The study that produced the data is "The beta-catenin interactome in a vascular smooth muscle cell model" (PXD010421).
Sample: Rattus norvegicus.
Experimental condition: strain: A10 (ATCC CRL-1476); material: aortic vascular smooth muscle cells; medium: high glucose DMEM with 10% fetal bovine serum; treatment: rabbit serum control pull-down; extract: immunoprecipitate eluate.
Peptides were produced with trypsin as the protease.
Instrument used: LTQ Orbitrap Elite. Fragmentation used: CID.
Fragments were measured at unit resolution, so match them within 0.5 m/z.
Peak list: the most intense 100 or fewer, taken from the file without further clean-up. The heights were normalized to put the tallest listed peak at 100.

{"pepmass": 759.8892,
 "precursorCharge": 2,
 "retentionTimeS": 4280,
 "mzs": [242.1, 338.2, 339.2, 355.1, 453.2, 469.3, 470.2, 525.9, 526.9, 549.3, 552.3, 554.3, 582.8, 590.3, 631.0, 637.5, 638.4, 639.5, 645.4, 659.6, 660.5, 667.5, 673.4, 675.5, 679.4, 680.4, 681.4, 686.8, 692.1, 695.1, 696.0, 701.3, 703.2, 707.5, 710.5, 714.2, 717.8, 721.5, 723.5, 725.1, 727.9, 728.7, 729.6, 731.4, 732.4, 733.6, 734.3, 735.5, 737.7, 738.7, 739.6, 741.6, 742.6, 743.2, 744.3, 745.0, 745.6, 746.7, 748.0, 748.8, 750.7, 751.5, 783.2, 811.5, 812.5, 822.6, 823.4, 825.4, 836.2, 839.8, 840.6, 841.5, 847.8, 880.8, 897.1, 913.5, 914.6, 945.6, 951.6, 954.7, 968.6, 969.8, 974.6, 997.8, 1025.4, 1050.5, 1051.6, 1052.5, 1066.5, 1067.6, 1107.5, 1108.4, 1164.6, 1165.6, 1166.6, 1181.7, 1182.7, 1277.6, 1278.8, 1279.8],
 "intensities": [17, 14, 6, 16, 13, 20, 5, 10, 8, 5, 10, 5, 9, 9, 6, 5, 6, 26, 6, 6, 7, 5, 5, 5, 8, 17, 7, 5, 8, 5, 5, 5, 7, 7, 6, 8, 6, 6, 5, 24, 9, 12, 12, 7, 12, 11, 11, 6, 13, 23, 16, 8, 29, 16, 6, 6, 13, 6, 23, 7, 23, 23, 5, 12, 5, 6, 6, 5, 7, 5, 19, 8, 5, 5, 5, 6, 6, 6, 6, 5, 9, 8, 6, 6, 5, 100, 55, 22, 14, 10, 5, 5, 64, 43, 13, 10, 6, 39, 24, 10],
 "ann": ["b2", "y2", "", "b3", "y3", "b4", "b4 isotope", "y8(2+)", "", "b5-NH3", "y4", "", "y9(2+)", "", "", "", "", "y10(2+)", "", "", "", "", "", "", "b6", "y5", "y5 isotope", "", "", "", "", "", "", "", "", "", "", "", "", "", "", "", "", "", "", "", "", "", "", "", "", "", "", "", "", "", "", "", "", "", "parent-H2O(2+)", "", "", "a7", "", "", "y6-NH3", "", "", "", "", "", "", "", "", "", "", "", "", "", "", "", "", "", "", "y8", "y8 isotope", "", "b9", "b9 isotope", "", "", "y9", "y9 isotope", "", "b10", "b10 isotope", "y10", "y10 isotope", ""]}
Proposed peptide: [+57.0215]-AILNPLC[+57.0215]QVDYR (80%)
Observed mass: 1517.764 Da